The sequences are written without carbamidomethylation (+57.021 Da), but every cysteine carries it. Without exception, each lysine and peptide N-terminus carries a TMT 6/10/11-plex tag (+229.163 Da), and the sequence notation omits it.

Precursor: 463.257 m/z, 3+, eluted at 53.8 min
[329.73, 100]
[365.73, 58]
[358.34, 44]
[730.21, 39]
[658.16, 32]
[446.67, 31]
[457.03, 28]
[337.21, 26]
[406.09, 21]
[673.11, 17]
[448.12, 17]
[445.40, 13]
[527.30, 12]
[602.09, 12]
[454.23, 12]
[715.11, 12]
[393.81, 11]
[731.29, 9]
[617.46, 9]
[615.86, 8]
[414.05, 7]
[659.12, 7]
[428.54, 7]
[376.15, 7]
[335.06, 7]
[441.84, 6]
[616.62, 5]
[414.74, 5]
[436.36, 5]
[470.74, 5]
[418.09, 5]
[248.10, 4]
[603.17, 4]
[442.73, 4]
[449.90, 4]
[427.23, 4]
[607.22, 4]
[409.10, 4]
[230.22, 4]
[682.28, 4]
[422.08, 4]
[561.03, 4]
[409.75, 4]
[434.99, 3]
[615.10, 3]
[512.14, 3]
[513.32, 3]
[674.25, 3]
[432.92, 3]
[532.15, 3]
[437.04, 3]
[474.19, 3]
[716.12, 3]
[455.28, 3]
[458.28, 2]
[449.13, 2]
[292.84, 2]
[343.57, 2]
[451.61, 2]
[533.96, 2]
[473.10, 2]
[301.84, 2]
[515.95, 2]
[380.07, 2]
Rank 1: EATAAGPIICR
Reliability: 99%
Chemical formula: C56[13C]4H103N16[15N]O18S; Backbone bonds with an ion: 6 of 10; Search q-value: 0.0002; Taxon: Mus musculus; Precursor neutral mass: 1386.749 Da
Explained peaks: y5^2 329.73, b6^2 365.73, y6^2 358.34, b6 730.21, y5 658.16, parent-H2O^3 457.03, b5^2 337.21, b5 673.11, y3 448.12, b9^2 527.30, b4 602.09, y6 715.11, y7^2 393.81, b6+i 731.29, y5+i 659.12, y2 335.06, b4+i 603.17, y4 561.03, b5+i 674.25, y6+i 716.12, y3+i 449.13

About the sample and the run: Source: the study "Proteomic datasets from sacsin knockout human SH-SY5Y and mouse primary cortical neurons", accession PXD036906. In terms of species, the sample is from Mus musculus. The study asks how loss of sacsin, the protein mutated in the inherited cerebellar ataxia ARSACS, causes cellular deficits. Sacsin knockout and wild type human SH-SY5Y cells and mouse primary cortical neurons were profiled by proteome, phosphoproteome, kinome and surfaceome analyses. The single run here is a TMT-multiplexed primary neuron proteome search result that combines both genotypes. Digest: trypsin. Dissociation method: CID. MS2 resolution: low (0.5 m/z tolerance).